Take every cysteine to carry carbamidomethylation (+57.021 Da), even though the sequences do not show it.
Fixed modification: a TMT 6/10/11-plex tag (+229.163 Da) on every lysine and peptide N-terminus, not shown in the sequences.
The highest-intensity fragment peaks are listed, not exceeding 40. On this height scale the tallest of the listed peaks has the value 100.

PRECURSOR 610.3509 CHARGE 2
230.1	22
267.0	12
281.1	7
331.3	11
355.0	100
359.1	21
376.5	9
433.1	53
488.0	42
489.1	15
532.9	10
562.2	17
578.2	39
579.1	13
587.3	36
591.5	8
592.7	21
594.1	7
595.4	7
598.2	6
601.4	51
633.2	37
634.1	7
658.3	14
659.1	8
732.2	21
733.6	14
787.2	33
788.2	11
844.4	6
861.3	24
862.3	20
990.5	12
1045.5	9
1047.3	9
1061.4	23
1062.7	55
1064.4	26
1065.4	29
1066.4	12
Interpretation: EEVAEGK
Reliability: near certain
Other candidates: n/a
PTMs: only the fixed ones | Formula: C47[13C]8H92N10[15N]2O18 | Monoisotopic mass: 1218.6862 Da | Mass error: +0.9 ppm | Intensity explained: 44% | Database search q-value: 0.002 | Organism: Mus musculus | Order taken from the database: G6-K7
Annotated peaks: 433.1 y2+ | 562.2 y3+ | 633.2 y4+ | 732.2 y5+ | 861.3 y6+ | 359.1 b1+ | 488.0 b2+ | 587.3 b3+ | 658.3 b4+ | 787.2 b5+ | 601.4 precursor-H2O++ | 489.1 b2+ 13C | 634.1 y4+ 13C | 659.1 b4+ 13C | 788.2 b5+ 13C

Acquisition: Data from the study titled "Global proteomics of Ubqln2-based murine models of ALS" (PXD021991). Species listed for the study: Homo sapiens and Mus musculus. Recorded for this sample: material: hippocampus; tmt channels: Ubqln2 knockout and wild type littermates mixed; method: TMT10-plex SPS-MS3, Orbitrap Fusion; fraction: 5. Digestion protease: trypsin. The data were collected using CID fragmentation. Fragment m/z values are accurate only to about 0.5.